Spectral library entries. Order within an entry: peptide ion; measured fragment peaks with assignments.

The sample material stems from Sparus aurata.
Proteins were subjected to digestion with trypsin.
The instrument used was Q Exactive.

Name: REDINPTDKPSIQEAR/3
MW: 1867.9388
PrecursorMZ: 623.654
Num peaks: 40
129.10 38
130.09 4
136.08 4
147.11 5
157.10 4 internal PS-CO
171.11 4 internal PT-CO
175.12 10 y1
185.09 5 internal PS
199.11 7 internal PT
226.12 13
239.09 5
244.13 7 internal DK
244.16 7
246.16 18 y2
299.06 4
341.22 8
400.72 8 y7++
401.18 14 b3
442.23 5 internal PTDK
499.24 10
503.26 5 y4
514.26 10 b4
611.27 6 b5-NH3
616.34 10 y5
617.98 6 prec-NH3+++
618.31 4 b11-H2O++
628.30 53 b5
703.37 19 y6
798.41 4 a7
800.42 100 y7
804.39 5
816.43 4
826.40 9 b7
907.36 5
919.44 5
928.51 9 y8
941.43 41 b8
1043.54 11 y9
1069.52 10 b9
1134.52 11
How sure: 0.99